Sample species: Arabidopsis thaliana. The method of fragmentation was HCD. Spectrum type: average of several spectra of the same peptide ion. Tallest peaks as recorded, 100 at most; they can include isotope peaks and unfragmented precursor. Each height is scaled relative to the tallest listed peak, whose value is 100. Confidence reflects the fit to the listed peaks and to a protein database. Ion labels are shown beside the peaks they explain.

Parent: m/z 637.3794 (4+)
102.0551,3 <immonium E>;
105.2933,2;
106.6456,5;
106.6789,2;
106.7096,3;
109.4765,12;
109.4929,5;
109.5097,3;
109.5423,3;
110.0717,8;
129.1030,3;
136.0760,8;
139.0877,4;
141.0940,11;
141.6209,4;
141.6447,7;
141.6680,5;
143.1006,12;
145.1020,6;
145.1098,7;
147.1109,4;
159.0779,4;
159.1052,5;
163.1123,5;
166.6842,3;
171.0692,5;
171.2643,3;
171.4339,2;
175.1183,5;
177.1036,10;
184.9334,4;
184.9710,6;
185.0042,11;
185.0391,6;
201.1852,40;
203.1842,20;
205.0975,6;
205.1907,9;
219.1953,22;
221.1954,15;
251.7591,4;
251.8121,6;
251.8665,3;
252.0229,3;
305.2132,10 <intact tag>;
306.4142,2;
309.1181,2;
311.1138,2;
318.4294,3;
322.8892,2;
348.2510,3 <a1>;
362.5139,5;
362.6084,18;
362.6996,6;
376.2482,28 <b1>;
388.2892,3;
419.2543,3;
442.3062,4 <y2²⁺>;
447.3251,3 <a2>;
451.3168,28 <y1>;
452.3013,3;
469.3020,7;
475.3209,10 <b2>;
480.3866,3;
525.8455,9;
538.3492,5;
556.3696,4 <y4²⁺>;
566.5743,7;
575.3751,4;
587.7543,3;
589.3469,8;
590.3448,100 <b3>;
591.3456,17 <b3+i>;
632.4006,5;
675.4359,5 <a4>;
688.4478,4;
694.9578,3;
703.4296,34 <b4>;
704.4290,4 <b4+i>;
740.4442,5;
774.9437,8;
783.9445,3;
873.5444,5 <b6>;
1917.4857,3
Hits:
* [+304.2054]-AVDIIGFGTGAEVEK[+304.2054]K[+304.2054] (very strong)
Modifications: an iTRAQ 8-plex tag on the N-terminus, an iTRAQ 8-plex tag on K15 and an iTRAQ 8-plex tag on K16
Calculated monoisotopic mass: 2545.4884 Da
Share of listed intensity explained: 37%
Protein match: Leucine aminopeptidase 1 (LAP1, P30184)
Residues: 176-191
Organism: Arabidopsis thaliana